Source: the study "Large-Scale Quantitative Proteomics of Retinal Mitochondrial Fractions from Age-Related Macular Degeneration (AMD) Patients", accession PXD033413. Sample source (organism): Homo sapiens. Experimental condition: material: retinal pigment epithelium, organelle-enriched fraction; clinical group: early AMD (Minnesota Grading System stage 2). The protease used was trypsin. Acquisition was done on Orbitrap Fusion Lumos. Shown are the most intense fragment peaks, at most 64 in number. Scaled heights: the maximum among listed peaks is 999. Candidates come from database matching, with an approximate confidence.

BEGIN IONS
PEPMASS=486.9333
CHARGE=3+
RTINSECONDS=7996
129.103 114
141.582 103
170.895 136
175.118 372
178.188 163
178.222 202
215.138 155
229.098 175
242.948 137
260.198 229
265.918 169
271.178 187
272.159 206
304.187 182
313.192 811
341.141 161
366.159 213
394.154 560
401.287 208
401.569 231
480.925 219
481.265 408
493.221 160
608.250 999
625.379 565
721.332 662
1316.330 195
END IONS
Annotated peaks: b5 = 608.250; y5^2+ = 313.192; b6 = 721.332; y5 = 625.379; b3 = 394.154; y1 = 175.118; y10^3+ = 401.569; a3 = 366.159; y3 = 401.287; y2-17 = 271.178; y5-18^2+ = 304.187; a2 = 229.098; b4 = 493.221
Proposed peptide: C[+39.9949]LHVDLLHSILR
How sure: fair, 70%
Measured neutral mass: 1457.778 Da